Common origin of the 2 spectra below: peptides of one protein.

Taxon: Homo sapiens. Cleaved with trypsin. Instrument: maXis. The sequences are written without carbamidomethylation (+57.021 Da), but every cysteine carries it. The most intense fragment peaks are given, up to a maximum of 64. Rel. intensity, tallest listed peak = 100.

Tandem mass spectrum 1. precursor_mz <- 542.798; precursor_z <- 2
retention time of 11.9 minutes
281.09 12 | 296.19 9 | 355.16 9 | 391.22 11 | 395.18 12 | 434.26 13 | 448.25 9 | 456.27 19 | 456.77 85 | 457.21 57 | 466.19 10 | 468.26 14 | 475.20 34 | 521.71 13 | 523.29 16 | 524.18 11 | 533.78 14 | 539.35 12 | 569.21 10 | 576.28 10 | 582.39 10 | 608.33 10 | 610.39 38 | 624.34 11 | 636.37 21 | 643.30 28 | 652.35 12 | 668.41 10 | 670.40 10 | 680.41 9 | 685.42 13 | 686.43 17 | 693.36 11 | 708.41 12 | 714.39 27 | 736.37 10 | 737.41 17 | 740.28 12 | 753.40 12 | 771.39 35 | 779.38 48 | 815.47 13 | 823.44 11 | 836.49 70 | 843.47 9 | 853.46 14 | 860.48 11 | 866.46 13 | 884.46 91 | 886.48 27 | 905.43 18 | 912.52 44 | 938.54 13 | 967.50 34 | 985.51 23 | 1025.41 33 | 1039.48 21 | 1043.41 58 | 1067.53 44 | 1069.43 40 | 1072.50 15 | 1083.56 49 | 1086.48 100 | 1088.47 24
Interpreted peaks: y4 475.20, y6 +PA 643.30, y7 +K 771.39, y8 +I 884.46, y9 +T 985.51, b5 539.35, b6 +A 610.39, b8 +PE 836.49, y8-H2O 866.46, y9-H2O 967.50, b3-H2O 296.19
Best match: VTIKPAPETE, 99%

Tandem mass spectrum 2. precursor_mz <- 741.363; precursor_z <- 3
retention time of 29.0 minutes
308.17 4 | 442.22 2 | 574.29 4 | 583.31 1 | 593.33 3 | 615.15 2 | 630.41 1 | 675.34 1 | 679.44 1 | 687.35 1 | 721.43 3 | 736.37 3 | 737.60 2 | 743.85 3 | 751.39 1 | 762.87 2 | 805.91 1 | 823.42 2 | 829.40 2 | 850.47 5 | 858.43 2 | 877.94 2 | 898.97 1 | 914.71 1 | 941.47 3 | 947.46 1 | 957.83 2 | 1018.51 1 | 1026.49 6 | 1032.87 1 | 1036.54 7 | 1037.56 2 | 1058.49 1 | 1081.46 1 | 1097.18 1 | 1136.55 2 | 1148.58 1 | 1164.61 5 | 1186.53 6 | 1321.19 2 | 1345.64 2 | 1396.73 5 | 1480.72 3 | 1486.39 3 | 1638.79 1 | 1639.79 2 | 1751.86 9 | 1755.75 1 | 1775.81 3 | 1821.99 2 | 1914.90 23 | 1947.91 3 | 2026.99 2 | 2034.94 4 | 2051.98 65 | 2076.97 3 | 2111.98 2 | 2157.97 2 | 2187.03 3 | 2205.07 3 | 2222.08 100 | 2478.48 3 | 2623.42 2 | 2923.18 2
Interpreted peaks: y5 593.33, y6 +K 721.43, y7 +E 850.47, y8 +W 1036.54, y9 +Q 1164.61, y13 1638.79, y14 +L 1751.86, y15 +Y 1914.90, y16 +H 2051.98, y16²⁺ 1026.49, b3 +AVH 308.17, b9 1058.49, b10 +Q 1186.53, y9-NH3²⁺ 574.29, y16-NH3 2034.94, parent 2222.08, y13+i 1639.79
Best match: AVHYLDETEQWEKFGLEK, 99%

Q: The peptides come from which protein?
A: Complement C3 (C3, P01024).